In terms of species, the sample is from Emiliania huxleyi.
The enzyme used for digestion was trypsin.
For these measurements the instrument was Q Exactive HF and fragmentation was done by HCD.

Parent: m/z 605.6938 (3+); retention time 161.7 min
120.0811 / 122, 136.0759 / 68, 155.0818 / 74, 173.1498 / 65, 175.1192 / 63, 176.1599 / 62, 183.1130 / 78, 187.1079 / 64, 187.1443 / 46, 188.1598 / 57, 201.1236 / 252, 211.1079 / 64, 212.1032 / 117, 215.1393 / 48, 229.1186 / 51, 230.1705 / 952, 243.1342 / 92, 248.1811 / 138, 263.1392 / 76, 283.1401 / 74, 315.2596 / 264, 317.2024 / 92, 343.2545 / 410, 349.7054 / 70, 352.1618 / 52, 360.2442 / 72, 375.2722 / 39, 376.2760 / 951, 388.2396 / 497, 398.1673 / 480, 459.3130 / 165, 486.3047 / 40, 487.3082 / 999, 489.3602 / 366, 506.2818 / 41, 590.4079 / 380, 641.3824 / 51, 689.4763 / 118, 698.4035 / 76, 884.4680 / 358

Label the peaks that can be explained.
376.2760 (y1+); 489.3602 (y2+); 590.4079 (y3+); 689.4763 (y4+); 317.2024 (b1+); 388.2396 (b2+); 487.3082 (b3+); 641.3824 (b5+); 698.4035 (b6+); 884.4680 (b8+); 360.2442 (a2+); 459.3130 (a3+); 155.0818 (int(PG)); 183.1130 (int(VT-H2O)); 187.1443 (int(TL-CO)); 201.1236 (int(VT)); 212.1032 (int(PGG)); 215.1393 (int(TL)); 229.1186 (int(DL)); 243.1342 (int(LE)); 283.1401 (int(PGGA)); 398.1673 (int(PGGAD)); 230.1705 (cleaved tag)

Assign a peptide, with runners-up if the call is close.
(tmt)-SAVPGGADLEVTLK(tmt)
Confidence in the match: 99%
Alternative assignments: nothing close